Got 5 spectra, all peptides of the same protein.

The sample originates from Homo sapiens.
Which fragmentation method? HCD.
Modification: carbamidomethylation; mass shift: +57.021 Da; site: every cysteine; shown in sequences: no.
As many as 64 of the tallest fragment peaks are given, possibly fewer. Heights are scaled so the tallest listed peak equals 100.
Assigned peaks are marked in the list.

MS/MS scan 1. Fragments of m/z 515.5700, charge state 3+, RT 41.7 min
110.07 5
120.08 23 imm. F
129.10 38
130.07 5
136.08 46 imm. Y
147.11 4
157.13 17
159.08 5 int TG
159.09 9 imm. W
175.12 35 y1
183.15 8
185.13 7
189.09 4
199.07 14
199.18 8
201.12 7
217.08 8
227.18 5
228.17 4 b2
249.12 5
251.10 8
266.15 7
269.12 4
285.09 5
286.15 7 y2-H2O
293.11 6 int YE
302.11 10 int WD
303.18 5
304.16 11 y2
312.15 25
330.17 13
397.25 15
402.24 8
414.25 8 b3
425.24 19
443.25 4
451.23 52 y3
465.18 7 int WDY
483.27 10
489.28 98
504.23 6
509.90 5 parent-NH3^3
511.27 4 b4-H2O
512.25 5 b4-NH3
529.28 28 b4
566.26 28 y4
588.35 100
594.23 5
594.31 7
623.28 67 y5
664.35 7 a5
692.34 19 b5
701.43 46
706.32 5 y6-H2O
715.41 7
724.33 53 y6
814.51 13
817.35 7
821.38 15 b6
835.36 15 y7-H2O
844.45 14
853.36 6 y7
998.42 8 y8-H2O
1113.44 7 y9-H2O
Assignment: KVWDYETGDFER
Confidence: 99%
Lower-ranked matches: none
Probable second peptide in the scan: ESLLVSVQR, 2+, precursor 515.80. Ions: b2 217.08, y2 303.18, b3 330.17, y3 402.24, b4 443.25, y4 489.28, y5 588.35, y6 701.43, y7 814.51

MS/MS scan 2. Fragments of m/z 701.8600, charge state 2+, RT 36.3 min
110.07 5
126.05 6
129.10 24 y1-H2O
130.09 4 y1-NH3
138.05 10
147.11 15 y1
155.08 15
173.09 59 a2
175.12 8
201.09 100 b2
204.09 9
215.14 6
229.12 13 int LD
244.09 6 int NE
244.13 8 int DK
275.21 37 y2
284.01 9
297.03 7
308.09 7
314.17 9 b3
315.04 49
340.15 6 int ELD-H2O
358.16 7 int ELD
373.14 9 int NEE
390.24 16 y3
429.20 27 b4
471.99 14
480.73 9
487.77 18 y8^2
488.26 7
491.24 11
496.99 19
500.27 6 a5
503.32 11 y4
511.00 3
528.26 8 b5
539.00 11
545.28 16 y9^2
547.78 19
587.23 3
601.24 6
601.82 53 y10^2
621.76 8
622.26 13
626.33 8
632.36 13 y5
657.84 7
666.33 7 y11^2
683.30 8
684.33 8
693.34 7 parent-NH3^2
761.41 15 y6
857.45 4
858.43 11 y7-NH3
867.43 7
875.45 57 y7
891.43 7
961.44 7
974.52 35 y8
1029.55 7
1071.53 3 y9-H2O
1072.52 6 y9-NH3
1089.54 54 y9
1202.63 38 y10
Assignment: AELDVNEELDKK
Confidence: 99%
Lower-ranked matches: none

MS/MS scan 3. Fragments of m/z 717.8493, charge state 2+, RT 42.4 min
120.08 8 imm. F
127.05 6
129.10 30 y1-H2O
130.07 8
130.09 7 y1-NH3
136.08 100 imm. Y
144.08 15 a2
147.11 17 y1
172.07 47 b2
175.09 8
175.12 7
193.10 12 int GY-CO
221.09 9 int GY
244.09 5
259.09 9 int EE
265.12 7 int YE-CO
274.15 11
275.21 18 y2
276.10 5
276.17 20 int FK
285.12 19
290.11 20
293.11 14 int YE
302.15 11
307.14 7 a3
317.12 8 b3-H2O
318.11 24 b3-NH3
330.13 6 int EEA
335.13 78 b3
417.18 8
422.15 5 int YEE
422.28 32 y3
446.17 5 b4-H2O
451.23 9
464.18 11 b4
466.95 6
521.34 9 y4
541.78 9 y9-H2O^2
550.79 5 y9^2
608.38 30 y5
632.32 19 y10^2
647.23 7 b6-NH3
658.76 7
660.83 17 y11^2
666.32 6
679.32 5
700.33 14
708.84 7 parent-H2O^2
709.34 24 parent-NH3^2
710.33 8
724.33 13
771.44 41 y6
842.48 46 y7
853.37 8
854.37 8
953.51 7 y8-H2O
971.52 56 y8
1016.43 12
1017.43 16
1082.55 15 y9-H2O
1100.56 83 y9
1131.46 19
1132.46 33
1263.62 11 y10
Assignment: NGYEEAYSVFKK
Confidence: 99%
Lower-ranked matches: none

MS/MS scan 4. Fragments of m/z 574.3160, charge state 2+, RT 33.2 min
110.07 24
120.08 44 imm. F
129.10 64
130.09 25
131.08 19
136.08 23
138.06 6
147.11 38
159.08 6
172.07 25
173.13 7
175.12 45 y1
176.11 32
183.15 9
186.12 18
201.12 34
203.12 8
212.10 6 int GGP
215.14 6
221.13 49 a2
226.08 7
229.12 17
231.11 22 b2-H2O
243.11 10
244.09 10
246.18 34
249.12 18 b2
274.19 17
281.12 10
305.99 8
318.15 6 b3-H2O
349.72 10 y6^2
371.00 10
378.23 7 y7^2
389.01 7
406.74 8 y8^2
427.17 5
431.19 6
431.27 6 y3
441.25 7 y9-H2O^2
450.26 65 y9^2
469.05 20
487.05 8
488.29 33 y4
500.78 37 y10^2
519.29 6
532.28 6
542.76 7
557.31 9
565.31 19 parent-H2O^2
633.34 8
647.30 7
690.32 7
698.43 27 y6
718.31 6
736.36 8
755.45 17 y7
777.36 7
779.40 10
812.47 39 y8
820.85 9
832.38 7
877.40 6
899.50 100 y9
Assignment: FTSGGPLGQKR
Confidence: 99%
Lower-ranked matches: none

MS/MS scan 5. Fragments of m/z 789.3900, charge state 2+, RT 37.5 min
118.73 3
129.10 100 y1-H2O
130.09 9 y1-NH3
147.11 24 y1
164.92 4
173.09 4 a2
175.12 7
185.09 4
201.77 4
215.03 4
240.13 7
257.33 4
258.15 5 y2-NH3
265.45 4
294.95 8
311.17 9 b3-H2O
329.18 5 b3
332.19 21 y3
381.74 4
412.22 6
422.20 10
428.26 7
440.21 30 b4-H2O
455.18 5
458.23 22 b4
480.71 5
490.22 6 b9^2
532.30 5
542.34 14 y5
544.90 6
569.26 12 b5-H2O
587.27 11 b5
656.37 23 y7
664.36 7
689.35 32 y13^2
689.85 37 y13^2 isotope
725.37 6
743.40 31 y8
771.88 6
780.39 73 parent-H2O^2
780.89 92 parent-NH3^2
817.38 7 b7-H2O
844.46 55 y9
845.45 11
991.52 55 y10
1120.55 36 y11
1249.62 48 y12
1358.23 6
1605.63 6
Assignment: EAKEEFTSGGPLGQK
Confidence: 90%
Lower-ranked matches: none

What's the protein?
Platelet-activating factor acetylhydrolase IB subunit beta (PAFAH1B1, P43034).

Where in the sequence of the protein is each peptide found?
NGYEEAYSVFKK (22-33), AELDVNEELDKK (35-46), EAKEEFTSGGPLGQK (74-88), FTSGGPLGQKR (79-89), KVWDYETGDFER (133-144).

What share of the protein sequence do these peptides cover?
They cover 13% of the protein, 52 of its 410 residues.